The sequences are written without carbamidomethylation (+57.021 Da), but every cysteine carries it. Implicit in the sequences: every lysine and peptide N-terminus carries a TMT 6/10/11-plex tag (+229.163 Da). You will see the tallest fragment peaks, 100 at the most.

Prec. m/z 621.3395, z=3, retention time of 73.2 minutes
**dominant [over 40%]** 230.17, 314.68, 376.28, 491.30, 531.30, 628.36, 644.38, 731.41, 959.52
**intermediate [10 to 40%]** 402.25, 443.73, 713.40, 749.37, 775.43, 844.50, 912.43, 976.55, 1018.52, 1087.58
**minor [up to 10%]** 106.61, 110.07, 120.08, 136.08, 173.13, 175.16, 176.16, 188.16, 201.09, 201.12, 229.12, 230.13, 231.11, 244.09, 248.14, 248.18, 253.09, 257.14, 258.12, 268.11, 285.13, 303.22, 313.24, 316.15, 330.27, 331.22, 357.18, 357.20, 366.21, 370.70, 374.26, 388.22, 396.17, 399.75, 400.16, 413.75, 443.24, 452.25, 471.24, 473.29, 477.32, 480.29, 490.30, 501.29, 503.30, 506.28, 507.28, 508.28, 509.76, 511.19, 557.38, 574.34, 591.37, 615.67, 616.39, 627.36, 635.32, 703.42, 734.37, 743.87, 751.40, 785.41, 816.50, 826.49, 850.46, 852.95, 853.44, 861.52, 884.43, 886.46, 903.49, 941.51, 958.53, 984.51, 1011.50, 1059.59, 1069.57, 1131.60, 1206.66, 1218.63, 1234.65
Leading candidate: TAELSLDQFHDK [99%]
Mods: only the fixed ones; Calculated mass: 1860.9987 Da; Explained intensity: 82%; Protein: Calnexin (Canx, P35564); Measured neutral mass: 1860.997 Da; Order not fixed by the main ion series: none
Explained peaks: immonium H at 110.07, immonium F at 120.08, internal LS-CO at 173.13, internal AE at 201.09, internal LS at 201.12, internal LD at 229.12, tag ion at 230.17, internal DQ at 244.09, internal HD at 253.09, internal FH-CO at 257.14, internal FH at 285.13, a1 at 303.22, y3++ at 314.68, internal SLD at 316.15, b1 at 331.22, internal LDQ at 357.18, a2 at 374.26, y1 at 376.28, y4++ at 388.22, internal FHD at 400.16, b2 at 402.25, y5-H2O++ at 443.24, y5-NH3++ at 443.73, y5++ at 452.25, y2-H2O at 473.29, y2 at 491.30, a3 at 503.30, y6++ at 509.76, b3 at 531.30, p-NH3+++ at 615.67, a4 at 616.39, y3 at 628.36, b4 at 644.38, a5 at 703.42, b5-H2O at 713.40, b5 at 731.41, b11++ at 743.87, y4 at 775.43, a6 at 816.50, b6-H2O at 826.49, b6 at 844.50, y5-NH3 at 886.46, y5 at 903.49, b7-H2O at 941.51, b7 at 959.52, y6 at 1018.52, a8 at 1059.59, b8-H2O at 1069.57, b8 at 1087.58, y7 at 1131.60, a9 at 1206.66, y8 at 1218.63, b9 at 1234.65

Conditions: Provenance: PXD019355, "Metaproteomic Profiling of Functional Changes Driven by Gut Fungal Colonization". The sample was obtained from Mus musculus. Experimental condition: material: jejunal tissue. Proteins were proteolysed with trypsin. Spectra were acquired by HCD fragmentation; the instrument was Orbitrap Fusion Lumos.